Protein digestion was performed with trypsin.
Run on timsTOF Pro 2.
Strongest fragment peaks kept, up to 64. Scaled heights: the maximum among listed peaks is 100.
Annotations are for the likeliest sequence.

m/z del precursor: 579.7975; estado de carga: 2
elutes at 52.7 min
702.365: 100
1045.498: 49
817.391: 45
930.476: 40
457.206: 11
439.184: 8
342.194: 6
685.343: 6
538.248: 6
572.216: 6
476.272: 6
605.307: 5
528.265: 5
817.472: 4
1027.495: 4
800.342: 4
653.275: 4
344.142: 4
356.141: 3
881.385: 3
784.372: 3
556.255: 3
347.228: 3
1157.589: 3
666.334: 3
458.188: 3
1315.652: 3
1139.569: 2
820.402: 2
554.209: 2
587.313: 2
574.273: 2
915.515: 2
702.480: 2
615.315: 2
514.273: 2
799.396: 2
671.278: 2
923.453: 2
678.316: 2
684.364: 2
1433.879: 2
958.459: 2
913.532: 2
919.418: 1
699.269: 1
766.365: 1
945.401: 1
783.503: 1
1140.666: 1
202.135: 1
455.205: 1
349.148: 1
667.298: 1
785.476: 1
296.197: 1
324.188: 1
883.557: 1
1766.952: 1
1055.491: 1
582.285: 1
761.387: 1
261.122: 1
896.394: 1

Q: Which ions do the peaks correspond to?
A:
ion	m/z
y3	347.228
y4	476.272
y5	605.307
y6	702.365
y7	817.391
y8	930.476
y9	1045.498
y6-17	685.343
y9-18	1027.495
b3-18	324.188
internal DID	344.142

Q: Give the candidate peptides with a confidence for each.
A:
- IDIDPEETVK (99%)

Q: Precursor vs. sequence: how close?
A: Taking 579.7981 as the calculated m/z, the error equals -1.0 ppm.

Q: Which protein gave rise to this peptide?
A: UV excision repair protein RAD23 homolog B (RAD23B, P54727), residues 15 to 24.